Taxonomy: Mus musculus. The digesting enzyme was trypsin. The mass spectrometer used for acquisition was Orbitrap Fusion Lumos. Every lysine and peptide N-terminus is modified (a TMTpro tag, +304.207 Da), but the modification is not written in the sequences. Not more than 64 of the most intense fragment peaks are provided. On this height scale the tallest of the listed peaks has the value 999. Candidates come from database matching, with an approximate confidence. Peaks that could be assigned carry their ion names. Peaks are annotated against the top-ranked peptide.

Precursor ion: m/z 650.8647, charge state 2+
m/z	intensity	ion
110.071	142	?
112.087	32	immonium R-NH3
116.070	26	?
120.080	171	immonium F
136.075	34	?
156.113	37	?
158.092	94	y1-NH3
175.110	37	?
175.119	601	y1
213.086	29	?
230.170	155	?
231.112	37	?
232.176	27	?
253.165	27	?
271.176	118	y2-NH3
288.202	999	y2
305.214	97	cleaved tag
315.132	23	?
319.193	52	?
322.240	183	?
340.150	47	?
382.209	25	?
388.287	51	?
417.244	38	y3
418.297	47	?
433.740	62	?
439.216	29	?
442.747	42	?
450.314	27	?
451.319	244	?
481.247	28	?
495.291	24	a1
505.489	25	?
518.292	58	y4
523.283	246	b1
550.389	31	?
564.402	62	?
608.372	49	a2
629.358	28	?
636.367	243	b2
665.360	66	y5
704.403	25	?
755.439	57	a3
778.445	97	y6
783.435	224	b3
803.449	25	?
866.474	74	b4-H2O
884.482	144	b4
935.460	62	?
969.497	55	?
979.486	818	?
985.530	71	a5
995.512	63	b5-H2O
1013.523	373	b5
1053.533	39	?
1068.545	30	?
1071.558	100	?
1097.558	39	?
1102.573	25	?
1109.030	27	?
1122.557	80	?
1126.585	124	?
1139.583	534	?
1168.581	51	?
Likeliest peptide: W(+31.99)LFTEIR
Estimated confidence: probable
PTMs: dioxidation on W1; Monoisotopic mass: 1299.7148 Da; Explained intensity: 52%; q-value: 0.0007; Protein: Lipopolysaccharide-responsive and beige-like anchor protein (Lrba, Q9ESE1); Location: 2126-2132; Protein's organism: Mus musculus; Precursor neutral mass: 1299.715 Da; Stretches of unproven order: none